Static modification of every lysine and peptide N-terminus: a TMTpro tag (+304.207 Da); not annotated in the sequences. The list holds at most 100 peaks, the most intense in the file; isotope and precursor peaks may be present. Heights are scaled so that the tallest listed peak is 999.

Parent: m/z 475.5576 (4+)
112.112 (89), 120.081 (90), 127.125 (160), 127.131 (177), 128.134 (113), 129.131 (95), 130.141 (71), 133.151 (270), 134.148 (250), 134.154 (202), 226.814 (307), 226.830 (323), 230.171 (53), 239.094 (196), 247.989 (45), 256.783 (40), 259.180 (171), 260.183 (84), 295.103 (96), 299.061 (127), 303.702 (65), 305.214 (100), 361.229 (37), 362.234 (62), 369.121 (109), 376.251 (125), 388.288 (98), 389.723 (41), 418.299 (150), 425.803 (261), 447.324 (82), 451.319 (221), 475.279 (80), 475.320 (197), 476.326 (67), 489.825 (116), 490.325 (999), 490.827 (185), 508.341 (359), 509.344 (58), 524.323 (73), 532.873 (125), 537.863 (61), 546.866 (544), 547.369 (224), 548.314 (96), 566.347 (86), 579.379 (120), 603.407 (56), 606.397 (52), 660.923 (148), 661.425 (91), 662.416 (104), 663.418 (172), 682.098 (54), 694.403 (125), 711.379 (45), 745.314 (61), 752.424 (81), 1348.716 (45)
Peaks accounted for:
ion	m/z
reporter	127.125
reporter	127.131
reporter	128.134
reporter	129.131
reporter	130.141
reporter	133.151
reporter	134.148
reporter	134.154
whole tag	305.214
b1	418.299
b2++	425.803
y1	451.319
b3++	490.325
b3++ isotope	490.827
y2	508.341
y2 isotope	509.344
b4-H2O++	537.863
b4++	546.866
b4++ isotope	547.369
y3	579.379
b5++	603.407
b6++	660.923
b6++ isotope	661.425
y4	694.403
What it could be: {"LKELIDAGK": "99%"}
Mods: only the fixed ones
Formula: C68[13C]21H154N14[15N]6O23
Monoisotopic mass: 1898.2022 Da
Precursor mass error: -0.5 ppm
Explained intensity: 58%
Observed mass: 1898.201 Da

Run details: For digestion, trypsin was used. The mass spectrometer used for acquisition was Orbitrap Fusion Lumos.